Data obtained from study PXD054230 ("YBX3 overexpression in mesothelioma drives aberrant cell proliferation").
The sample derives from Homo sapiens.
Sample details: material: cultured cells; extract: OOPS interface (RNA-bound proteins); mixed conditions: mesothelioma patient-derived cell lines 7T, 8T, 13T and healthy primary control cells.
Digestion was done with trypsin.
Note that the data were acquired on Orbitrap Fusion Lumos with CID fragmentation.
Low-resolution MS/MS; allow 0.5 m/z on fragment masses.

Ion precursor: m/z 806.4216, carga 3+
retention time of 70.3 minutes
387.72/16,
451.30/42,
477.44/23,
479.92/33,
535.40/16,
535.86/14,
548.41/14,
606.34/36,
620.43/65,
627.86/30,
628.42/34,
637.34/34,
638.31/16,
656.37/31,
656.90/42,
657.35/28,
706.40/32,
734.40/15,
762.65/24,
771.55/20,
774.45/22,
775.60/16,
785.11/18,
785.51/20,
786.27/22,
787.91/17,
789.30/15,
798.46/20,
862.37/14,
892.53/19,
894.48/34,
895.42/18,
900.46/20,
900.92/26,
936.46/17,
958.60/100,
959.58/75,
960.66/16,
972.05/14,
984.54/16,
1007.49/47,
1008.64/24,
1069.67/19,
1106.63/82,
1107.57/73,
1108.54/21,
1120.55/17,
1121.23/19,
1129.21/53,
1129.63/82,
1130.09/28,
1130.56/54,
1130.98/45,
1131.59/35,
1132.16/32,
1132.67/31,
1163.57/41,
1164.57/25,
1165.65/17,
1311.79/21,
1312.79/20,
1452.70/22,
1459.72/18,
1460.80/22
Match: [+304.2071]-GDEC[+57.0215]QLVGPAQPSHWK[+304.2071]
Confidence in the match: high
Molecular formula: C94[13C]14H167N25[15N]4O31S
Mass error: -1.0 ppm
Share of listed intensity explained: 45%
Cleavages seen: 9 of 15
Measured neutral mass: 2416.243 Da
Assigned peaks: 387.72 = y3++, 451.30 = y1, 479.92 = y5++, 606.34 = b3, 620.43 = y2-NH3, 627.86 = y8++, 637.34 = y2, 638.31 = y2 isotope, 656.37 = y9++, 762.65 = y11++, 774.45 = y3, 894.48 = b5, 895.42 = b5 isotope, 958.60 = y5, 959.58 = y5 isotope, 1007.49 = b6, 1008.64 = b6 isotope, 1069.67 = y6-NH3, 1106.63 = b7, 1163.57 = b8, 1164.57 = b8 isotope, 1311.79 = y9, 1312.79 = y9 isotope, 1459.72 = b11